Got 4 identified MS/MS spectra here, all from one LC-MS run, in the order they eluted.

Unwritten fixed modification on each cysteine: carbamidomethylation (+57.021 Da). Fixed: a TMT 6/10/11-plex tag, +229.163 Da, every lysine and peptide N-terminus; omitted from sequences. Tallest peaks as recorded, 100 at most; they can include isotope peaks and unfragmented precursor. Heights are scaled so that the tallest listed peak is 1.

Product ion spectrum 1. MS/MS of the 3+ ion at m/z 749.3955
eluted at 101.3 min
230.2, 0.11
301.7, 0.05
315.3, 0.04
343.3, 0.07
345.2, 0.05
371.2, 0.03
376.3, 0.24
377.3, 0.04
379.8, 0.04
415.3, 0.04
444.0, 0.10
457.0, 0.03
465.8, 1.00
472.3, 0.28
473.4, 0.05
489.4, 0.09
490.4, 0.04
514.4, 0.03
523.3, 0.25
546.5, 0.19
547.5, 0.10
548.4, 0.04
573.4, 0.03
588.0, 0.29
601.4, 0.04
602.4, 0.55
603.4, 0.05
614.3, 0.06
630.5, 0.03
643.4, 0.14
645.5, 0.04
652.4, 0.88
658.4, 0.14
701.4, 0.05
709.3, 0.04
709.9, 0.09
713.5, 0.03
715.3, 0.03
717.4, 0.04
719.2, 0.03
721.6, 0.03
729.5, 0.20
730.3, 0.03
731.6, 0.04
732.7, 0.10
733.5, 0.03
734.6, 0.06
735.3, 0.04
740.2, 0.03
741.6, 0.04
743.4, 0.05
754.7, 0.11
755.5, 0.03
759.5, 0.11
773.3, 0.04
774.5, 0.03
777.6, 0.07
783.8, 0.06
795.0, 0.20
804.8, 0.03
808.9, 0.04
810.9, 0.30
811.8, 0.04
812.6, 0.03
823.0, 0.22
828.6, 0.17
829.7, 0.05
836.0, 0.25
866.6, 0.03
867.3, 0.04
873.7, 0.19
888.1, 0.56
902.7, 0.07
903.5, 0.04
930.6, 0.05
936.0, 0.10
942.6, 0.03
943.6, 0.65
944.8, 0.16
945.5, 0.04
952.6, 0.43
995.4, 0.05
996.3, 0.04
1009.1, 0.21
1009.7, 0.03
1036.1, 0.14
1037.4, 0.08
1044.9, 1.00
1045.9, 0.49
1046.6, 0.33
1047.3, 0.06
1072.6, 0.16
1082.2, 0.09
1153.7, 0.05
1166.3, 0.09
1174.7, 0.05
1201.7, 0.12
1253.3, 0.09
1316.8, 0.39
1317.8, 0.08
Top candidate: LEWAVDEEDTARPEK, 99%
Peak annotations:
- 301.7: y3^2
- 315.3: a1
- 343.3: b1
- 376.3: y1
- 377.3: y1 M+1
- 379.8: y4^2
- 465.8: y6^2
- 472.3: b2
- 473.4: b2 M+1
- 523.3: y7^2
- 588.0: y8^2
- 601.4: b8^2
- 602.4: y3
- 603.4: y3 M+1
- 630.5: a3
- 643.4: y9-H2O^2
- 652.4: y9^2
- 658.4: b3
- 729.5: b4
- 730.3: b4 M+1
- 741.6: y4-NH3
- 759.5: y11^2
- 795.0: y12^2
- 823.0: b12^2
- 828.6: b5
- 888.1: y13^2
- 930.6: y6
- 936.0: b14^2
- 943.6: b6
- 944.8: b6 M+1
- 952.6: y14^2
- 1072.6: b7
- 1174.7: y8
- 1201.7: b8
- 1316.8: b9
- 1317.8: b9 M+1

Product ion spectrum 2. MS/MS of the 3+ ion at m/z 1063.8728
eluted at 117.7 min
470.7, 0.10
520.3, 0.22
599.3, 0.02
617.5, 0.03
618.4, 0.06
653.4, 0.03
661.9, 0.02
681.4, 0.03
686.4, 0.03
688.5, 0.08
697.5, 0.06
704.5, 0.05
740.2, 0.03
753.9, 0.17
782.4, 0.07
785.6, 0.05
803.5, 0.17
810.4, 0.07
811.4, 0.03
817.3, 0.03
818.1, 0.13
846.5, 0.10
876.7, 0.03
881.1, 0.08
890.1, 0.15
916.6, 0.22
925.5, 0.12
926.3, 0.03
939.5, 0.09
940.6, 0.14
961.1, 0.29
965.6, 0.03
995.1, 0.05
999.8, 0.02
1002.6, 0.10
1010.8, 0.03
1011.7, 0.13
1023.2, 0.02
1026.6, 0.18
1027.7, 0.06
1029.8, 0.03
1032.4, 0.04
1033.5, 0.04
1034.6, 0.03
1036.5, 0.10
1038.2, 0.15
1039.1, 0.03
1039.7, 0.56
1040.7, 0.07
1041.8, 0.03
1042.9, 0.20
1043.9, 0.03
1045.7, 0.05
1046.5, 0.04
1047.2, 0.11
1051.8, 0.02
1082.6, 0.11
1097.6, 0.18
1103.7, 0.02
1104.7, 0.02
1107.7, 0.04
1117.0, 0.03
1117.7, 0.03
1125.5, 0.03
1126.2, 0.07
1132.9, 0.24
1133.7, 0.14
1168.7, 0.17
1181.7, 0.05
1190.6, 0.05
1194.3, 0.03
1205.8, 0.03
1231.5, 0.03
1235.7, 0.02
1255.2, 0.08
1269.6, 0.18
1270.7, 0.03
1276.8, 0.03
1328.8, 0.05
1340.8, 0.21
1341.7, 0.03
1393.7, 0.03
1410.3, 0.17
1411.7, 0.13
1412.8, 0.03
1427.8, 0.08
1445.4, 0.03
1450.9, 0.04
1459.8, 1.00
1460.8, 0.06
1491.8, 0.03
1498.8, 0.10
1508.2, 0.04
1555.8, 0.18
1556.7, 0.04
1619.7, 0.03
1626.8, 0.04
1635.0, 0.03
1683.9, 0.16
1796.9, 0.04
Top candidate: AASASSVHVPVSALGAGSAATAASEEM(ox)YVPR, 99%
Peak annotations:
- 470.7: b8^2 or y7^2
- 520.3: b9^2
- 617.5: b5
- 618.4: b11^2
- 681.4: y5
- 686.4: b6-H2O
- 704.5: b6
- 753.9: b14^2
- 785.6: b7-H2O
- 803.5: b7
- 810.4: y6
- 811.4: y6 M+1
- 818.1: b16^2
- 846.5: b17^2
- 881.1: b18-H2O^2
- 890.1: b18^2 or y18-H2O^2
- 916.6: b19-H2O^2
- 925.5: b19^2 or y19-H2O^2
- 939.5: y7
- 940.6: b8
- 961.1: b20^2
- 1002.6: b21-H2O^2
- 1011.7: b21^2 or a9
- 1026.6: y8
- 1038.2: b22-H2O^2
- 1039.7: b9
- 1040.7: b9 M+1
- 1047.2: b22^2
- 1082.6: b23^2
- 1097.6: y9
- 1168.7: y10
- 1194.3: y24^2
- 1235.7: b11
- 1255.2: b26^2
- 1269.6: y11
- 1270.7: y11 M+1
- 1328.8: b27^2
- 1340.8: y12
- 1341.7: y12 M+1
- 1411.7: y13
- 1412.8: y13 M+1
- 1445.4: y30^2
- 1459.8: b29^2
- 1498.8: y14
- 1555.8: y15
- 1556.7: y15 M+1
- 1626.8: y16
- 1635.0: b16
- 1683.9: y17
- 1796.9: y18

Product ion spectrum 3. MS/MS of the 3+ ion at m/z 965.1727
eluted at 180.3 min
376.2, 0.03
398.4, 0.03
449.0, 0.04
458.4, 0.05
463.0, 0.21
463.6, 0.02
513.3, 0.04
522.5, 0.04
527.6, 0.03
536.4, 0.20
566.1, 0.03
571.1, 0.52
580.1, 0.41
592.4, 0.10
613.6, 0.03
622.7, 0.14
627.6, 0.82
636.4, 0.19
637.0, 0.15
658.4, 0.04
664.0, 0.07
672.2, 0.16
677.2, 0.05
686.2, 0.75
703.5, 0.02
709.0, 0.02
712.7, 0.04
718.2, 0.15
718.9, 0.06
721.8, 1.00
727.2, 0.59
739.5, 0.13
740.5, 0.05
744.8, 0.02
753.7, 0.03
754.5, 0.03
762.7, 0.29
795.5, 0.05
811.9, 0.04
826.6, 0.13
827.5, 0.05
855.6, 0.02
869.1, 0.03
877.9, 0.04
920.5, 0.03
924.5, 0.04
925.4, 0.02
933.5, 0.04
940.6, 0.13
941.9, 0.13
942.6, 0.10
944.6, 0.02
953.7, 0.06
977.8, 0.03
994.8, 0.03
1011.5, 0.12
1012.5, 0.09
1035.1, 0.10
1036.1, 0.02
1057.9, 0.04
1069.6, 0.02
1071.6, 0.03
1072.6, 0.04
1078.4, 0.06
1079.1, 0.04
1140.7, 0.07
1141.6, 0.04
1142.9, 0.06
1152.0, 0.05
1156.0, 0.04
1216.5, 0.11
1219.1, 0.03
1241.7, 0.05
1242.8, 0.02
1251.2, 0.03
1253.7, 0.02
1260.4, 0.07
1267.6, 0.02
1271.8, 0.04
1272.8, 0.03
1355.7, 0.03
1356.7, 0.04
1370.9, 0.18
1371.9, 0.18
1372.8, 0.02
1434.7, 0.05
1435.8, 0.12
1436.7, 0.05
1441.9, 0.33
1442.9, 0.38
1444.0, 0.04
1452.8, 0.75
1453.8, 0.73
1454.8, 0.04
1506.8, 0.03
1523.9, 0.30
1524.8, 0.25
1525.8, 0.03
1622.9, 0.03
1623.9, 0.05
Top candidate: LDLSHEFSLVAPNTEANSFESK, 99%
Peak annotations:
- 398.4: b5^2
- 458.4: b2
- 463.0: b6^2
- 536.4: b7^2
- 571.1: y8^2
- 580.1: b8^2
- 592.4: y3
- 636.4: b9^2
- 658.4: b4
- 686.2: b10^2
- 721.8: b11^2
- 727.2: y11^2
- 739.5: y4
- 740.5: y4 M+1
- 762.7: y12^2
- 795.5: b5
- 826.6: y5
- 827.5: y5 M+1
- 940.6: y6
- 941.9: b15^2
- 977.8: b16^2
- 1011.5: y7
- 1012.5: y7 M+1
- 1071.6: b7
- 1216.5: b20^2
- 1241.7: y9
- 1242.8: y9 M+1
- 1271.8: b9
- 1272.8: b9 M+1
- 1355.7: y10
- 1370.9: b10
- 1371.9: b10 M+1
- 1435.8: y11-NH3
- 1436.7: y11-NH3 M+1
- 1441.9: b11
- 1452.8: y11
- 1453.8: y11 M+1
- 1523.9: y12
- 1524.8: y12 M+1
- 1622.9: y13

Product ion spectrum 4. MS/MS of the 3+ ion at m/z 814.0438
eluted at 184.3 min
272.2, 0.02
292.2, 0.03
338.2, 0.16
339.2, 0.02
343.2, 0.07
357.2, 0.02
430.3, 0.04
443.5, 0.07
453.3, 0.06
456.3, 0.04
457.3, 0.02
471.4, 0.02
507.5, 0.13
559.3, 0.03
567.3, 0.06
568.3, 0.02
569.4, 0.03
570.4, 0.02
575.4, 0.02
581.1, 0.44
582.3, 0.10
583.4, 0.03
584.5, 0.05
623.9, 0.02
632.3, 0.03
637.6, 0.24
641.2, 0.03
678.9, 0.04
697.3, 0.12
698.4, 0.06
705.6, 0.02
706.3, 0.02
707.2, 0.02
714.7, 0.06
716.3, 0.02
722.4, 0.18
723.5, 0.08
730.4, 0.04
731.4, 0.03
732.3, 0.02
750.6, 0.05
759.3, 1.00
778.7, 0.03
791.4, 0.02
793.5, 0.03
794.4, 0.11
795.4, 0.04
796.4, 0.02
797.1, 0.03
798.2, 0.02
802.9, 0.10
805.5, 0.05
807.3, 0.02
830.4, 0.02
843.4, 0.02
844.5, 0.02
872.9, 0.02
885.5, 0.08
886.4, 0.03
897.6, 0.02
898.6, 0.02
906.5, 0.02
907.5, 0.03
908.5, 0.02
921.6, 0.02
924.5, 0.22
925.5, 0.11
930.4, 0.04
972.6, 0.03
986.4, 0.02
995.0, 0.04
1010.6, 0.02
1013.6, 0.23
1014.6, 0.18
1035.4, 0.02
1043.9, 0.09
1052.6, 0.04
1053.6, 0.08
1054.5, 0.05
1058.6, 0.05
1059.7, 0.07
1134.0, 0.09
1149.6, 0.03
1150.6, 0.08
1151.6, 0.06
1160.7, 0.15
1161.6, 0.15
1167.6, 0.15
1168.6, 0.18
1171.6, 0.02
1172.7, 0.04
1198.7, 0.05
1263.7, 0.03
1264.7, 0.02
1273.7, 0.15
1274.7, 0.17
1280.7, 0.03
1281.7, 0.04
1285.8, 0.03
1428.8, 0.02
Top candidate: EEAYYQFINELNDEDYR, 99%
Peak annotations:
- 338.2: y2
- 453.3: y3
- 507.5: b6^2
- 559.3: b3
- 581.1: b7^2
- 584.5: y9^2
- 637.6: b8^2
- 697.3: y5
- 698.4: y5 M+1
- 722.4: b4
- 723.5: b4 M+1
- 759.3: b10^2
- 793.5: y6-H2O
- 794.4: y6-NH3
- 795.4: y6-NH3 M+1
- 885.5: b5
- 886.4: b5 M+1
- 906.5: y7-H2O
- 907.5: y7-NH3
- 908.5: y7-NH3 M+1
- 924.5: y7
- 925.5: y7 M+1
- 1013.6: b6
- 1014.6: b6 M+1
- 1053.6: y8
- 1054.5: y8 M+1
- 1134.0: b16^2
- 1149.6: y9-H2O
- 1150.6: y9-NH3
- 1151.6: y9-NH3 M+1
- 1160.7: b7
- 1167.6: y9
- 1263.7: y10-NH3
- 1264.7: y10-NH3 M+1
- 1273.7: b8
- 1280.7: y10

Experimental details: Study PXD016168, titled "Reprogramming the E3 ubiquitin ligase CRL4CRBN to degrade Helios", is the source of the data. Species sampled: Homo sapiens. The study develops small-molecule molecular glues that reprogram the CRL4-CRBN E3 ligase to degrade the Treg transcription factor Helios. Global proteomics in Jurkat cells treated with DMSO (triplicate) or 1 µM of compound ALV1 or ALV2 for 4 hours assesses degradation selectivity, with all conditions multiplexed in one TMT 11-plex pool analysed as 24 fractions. The sample: run type: fraction series; strain: Jurkat; material: cells; health: T-cell acute lymphoblastic leukemia cell line; time: 4 hours; tmt channels: vehicle (DMSO) x3, ALV1 1 µM, ALV2 1 µM; fraction: 12. The digestion used trypsin. Peptides were fragmented with CID and the spectra were recorded on Orbitrap Fusion Lumos. The fragment scans are low resolution (about ±0.5 m/z).